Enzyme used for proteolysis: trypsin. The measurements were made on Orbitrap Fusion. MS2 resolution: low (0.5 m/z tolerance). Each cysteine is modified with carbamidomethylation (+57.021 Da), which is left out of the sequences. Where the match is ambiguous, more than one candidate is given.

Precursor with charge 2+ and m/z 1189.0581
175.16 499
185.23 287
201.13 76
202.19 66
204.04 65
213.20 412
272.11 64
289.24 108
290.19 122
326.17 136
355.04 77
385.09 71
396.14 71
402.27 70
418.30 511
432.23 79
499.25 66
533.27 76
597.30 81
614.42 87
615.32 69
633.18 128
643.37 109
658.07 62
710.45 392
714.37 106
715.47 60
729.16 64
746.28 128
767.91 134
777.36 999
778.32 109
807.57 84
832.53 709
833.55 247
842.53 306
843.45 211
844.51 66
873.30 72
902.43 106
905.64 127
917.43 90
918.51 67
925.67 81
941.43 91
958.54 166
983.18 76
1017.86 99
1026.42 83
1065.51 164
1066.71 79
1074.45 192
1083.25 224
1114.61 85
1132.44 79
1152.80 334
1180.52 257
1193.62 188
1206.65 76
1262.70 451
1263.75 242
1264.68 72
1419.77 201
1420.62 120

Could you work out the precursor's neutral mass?
2376.102 Da, calculated as (m/z − 1.00728) × 2.

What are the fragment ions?
y1 +R 175.16; y2 +D 290.19; y3 +K 418.30; y4 +D 533.27; y6 +PF 777.36; y7 +K 905.64; y8 +C 1065.51; y10 +GA 1193.62; y12 +PE 1419.77; y13^2 +D 767.91; y17^2 983.18; y18^2 +S 1026.42; y19^2 +L 1083.25; y20^2 +V 1132.44; b2 +IV 213.20; b3 +L 326.17; b6 +SNS 614.42; b8 +ND 843.45; b9 +D 958.54; y2-H2O 272.11; b9-NH3 941.43; a2 185.23; a5 499.25; b6-NH3 or y10^2 597.30; b7-H2O or y12^2 710.45; y6+i 778.32; b8+i 844.51; y8+i 1066.71; y12+i 1420.62

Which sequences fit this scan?
IVLSNSNDDPEGACKPFDKDR (confidence 99%)

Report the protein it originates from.
3-oxoacyl-[acyl-carrier-protein] synthase 2 (MSMEG_4328, A0R0B5), residues 214 to 234.